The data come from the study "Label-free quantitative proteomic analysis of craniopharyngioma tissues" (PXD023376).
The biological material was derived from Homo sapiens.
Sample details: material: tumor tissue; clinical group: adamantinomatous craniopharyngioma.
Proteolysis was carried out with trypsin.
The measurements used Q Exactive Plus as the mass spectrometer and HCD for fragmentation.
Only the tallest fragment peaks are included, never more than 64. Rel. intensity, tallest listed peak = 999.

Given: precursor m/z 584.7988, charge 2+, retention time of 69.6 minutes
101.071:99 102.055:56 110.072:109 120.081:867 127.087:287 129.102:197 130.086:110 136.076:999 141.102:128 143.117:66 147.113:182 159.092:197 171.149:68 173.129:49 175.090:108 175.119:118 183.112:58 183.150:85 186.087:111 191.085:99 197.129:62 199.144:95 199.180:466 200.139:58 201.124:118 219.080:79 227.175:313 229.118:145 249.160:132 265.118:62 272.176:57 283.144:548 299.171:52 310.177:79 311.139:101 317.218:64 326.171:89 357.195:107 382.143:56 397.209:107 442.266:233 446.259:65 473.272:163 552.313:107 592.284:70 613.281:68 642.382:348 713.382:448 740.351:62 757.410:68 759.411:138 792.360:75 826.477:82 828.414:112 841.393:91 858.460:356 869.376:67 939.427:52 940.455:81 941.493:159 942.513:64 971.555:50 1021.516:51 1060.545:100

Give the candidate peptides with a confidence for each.
FYTDPVEAVK
Estimated confidence: confident, 99%

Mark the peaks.
102.055 imm. E, 120.081 imm. F, 129.102 y1-H2O, 130.086 y1-NH3, 136.076 imm. Y, 147.113 y1, 283.144 a2, 311.139 b2, 317.218 y3, 326.171 internal PVE, 397.209 internal PVEA, 446.259 y4, 642.382 y6, 757.410 y7, 858.460 y8, 1021.516 y9

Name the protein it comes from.
Succinyl-CoA:3-ketoacid coenzyme A transferase 1, mitochondrial (OXCT1, P55809), residues 42 to 51.

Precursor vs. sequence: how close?
Expected m/z 584.7979; deviation +1.6 ppm.

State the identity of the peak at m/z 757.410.
That peak, m/z 757.410, is y7: the last 7 residues (DPVEAVK), charge 1+.